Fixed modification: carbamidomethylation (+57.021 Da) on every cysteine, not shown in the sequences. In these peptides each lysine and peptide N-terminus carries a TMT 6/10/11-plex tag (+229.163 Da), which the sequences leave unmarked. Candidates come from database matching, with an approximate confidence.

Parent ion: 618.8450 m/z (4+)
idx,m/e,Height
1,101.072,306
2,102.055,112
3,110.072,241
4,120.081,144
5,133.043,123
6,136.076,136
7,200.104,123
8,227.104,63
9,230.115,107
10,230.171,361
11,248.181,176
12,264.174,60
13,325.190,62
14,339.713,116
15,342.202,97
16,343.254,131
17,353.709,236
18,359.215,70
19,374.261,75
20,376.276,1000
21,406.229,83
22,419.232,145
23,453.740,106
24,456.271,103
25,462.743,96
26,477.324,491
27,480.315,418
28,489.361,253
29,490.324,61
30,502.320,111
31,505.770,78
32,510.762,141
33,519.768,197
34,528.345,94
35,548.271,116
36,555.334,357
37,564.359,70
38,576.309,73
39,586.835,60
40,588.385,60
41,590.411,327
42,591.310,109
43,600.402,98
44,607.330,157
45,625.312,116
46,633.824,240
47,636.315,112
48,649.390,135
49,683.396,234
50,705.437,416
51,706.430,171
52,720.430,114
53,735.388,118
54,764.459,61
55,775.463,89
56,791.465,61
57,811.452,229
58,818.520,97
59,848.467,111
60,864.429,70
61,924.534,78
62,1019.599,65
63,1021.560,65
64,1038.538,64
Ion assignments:
376.276 y1 +K
489.361 y2 +L
764.459 y4 +M[+15.9949]Q
1021.560 y6 +EQ
359.215 b1 +E
456.271 b2 +P
555.334 b3 +V
683.396 b4 +Q
811.452 b5 +Q
924.534 b6 +L
600.402 y3-NH3
325.190 internal PVQ
101.072 immonium Q
102.055 immonium E
230.171 cleaved tag
Possible peptides: {"EPVQQLTQAQVEQM[+15.9949]QLK": "very high"}
Mods: oxidation on M14 | Chemical formula: C101[13C]8H184N26[15N]2O34S | Calculated monoisotopic mass: 2471.3460 Da | Matched intensity: 33% | Observed mass: 2471.351 Da | Residues whose order the peaks leave open: T7-V11, E12-Q13, M14-Q15

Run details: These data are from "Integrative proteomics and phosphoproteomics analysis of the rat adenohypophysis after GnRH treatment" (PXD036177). Species sampled: Rattus norvegicus. Proteins were proteolysed with trypsin. MS/MS on Q Exactive HF, fragmentation by HCD.